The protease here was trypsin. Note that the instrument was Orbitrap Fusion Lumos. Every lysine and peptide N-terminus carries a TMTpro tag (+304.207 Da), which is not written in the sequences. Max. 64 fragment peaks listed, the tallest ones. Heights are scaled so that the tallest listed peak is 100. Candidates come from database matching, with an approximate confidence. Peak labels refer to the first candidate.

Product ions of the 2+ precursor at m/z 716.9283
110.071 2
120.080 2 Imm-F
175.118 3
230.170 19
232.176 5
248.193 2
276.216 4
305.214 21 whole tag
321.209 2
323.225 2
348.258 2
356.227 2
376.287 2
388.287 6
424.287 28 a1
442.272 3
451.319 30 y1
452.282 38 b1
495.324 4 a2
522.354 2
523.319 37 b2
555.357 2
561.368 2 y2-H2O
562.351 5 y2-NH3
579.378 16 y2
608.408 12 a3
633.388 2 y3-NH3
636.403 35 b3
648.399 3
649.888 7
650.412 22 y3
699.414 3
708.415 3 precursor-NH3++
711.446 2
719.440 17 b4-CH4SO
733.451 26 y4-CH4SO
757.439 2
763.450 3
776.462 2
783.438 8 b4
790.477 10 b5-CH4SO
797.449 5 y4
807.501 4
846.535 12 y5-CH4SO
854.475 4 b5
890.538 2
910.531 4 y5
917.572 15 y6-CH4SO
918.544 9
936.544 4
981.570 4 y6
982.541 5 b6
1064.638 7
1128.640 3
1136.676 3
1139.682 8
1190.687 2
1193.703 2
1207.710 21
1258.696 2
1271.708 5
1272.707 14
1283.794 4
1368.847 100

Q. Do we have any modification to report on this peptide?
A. Yes, it is modified: oxidation on M4.

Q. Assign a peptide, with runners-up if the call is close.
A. FALM(+15.99)AQK (very high)

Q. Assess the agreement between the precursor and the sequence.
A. theoretical_mz=716.9275; error=+1.1 ppm.

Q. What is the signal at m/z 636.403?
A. The peak at m/z 636.403 comes from b3, that is, the first 3 residues (FAL), charge 1+.

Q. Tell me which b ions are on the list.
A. b1, b2, b3, b4, b5 and b6.